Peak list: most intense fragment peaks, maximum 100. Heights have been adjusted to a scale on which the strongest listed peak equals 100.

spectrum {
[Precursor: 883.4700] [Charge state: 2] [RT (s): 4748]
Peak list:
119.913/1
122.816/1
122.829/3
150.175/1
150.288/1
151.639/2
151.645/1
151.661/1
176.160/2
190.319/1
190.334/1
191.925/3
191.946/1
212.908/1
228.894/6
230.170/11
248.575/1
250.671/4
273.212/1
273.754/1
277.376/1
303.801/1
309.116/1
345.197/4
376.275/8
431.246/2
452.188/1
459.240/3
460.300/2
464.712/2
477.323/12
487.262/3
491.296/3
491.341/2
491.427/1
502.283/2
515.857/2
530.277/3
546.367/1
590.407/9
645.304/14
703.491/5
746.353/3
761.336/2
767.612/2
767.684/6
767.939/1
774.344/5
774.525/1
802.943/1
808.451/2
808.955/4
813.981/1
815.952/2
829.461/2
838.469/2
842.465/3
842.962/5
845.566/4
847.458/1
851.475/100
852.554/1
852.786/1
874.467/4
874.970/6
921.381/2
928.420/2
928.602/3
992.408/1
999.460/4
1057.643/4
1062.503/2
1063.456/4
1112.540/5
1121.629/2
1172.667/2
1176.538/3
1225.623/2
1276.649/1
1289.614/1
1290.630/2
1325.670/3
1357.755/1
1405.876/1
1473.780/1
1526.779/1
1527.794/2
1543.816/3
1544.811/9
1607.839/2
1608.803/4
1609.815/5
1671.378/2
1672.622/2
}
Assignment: (tmt)-DNADEM(ox)AAIITK(tmt)
Chance of being right: 0.90
PTMs: a TMT 6/10/11-plex tag on the N-terminus, oxidation on M6 and a TMT 6/10/11-plex tag on K12; Molecular formula: C69[13C]8H130N16[15N]2O26S; Monoisotopic mass: 1764.9333 Da
Interpreted peaks: precursor-CH4SO++ = 851.475; b4+ = 645.304; y2+ = 477.323; tag ion = 230.170; y3+ = 590.407; y1+ = 376.275; precursor-H2O++ 13C = 874.970; b9-CH4SO+ = 1112.540; b5+ = 774.344; y4+ = 703.491; b1+ = 345.197; b8-CH4SO+ = 999.460; b8+ = 1063.456; y6+ = 845.566; y8-CH4SO+ = 1057.643; precursor-H2O++ = 874.467; a5+ = 746.353; b3+ = 530.277; y7-CH4SO+ = 928.602; b2+ = 459.240; b9+ = 1176.538; b10-CH4SO+ = 1225.623; b7-CH4SO+ = 928.420; b6+ = 921.381; y9-CH4SO+ = 1172.667; a2+ = 431.246; y2-NH3+ = 460.300; a3+ = 502.283; y5+ = 774.525; y11-CH4SO+ = 1357.755; b10+ = 1289.614

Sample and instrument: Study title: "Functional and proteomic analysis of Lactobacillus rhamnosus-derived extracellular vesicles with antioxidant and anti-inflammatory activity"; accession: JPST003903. This sample is of Lacticaseibacillus rhamnosus origin. Protease: trypsin. Fragmentation = HCD.